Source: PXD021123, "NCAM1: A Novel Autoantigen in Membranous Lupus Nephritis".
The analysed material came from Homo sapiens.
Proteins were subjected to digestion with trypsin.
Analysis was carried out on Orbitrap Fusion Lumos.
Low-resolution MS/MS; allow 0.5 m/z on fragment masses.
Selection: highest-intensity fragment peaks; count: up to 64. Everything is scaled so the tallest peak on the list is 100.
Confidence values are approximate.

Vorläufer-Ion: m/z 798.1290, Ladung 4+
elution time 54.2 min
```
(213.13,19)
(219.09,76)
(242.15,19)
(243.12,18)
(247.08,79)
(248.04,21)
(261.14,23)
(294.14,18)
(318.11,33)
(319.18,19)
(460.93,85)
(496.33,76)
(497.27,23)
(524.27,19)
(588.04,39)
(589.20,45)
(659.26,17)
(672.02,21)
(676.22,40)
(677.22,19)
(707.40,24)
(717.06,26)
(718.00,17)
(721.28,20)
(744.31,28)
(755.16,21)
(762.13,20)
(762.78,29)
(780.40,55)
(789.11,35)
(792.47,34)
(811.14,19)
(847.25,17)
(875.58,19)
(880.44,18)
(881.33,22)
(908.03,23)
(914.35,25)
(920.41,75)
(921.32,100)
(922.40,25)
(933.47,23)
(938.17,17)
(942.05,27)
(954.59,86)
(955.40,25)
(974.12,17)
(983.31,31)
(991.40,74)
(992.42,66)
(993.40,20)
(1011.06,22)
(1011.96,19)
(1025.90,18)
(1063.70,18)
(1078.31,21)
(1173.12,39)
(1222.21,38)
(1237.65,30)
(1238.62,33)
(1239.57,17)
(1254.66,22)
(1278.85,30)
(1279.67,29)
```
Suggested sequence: MEGDLNEMEIQLNHANRMAAEALRNYR (very likely, 90%)
PTMs: none
Monoisotopic mass: 3188.4914 Da
Mass error: -1.4 ppm
Explained intensity: 17%
Observed mass: 3188.487 Da
Order taken from the database: M1-E2, D4-E7, M8-A20, L23-R27
Peak assignments: 721.28 (y(5)); 792.47 (y(6)); 921.32 (y(7)); 261.14 (b(2)); 318.11 (b(3)); 789.11 (b(7)); 920.41 (b(16)++ or b(8)); 1063.70 (y(9) or b(18)++); 922.40 (y(7) iso1)